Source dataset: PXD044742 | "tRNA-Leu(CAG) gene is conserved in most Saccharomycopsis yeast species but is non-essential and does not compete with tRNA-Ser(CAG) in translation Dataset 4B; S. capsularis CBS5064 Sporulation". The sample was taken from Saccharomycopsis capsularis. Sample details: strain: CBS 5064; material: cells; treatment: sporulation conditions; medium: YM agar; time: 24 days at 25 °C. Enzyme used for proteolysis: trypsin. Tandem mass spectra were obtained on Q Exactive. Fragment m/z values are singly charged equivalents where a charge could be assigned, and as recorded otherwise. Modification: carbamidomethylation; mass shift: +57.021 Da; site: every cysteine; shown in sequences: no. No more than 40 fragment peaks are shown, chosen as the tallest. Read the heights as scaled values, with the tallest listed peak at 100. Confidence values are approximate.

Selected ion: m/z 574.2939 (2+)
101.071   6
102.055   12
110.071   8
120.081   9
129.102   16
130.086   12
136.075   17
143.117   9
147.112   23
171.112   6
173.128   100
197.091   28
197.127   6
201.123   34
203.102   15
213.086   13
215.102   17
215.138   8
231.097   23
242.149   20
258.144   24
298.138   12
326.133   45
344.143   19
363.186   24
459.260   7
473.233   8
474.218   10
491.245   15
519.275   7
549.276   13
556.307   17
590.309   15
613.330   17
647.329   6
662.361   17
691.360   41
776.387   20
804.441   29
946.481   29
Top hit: (ac)-ATELTVQSEK (high)
Mods: acetylation on the N-terminus; Formula: C48H82N12O20; Error: -3.1 ppm; Bond coverage: 7 of 9; Source protein: RP41 (DASC09_014330, A0AAV5QIY5); Neutral mass: 1146.573 Da; Order not fixed by the main ion series: A1-T2, S8-E9
What each peak is: 173.13 [int TV-CO] | 326.13 [b_3-H2O] | 691.36 [y_6] | 201.12 [int TV] | 804.44 [y_7] | 197.09 [b_2-H2O] | 363.19 [y_3] | 258.14 [y_2-H2O] | 147.11 [y_1] | 231.10 [int TE] | 344.14 [b_3] | 215.10 [b_2] | 129.10 [y_1-H2O] | 491.25 [y_4] | 203.10 [int TE-CO] | 590.31 [y_5] | 213.09 [int TE-H2O] | 130.09 [y_1-NH3] | 102.06 [imm(E)] | 474.22 [y_4-NH3] | 473.23 [y_4-H2O] | 215.14 [int LT] | 101.07 [imm(Q)] | 197.13 [int LT-H2O]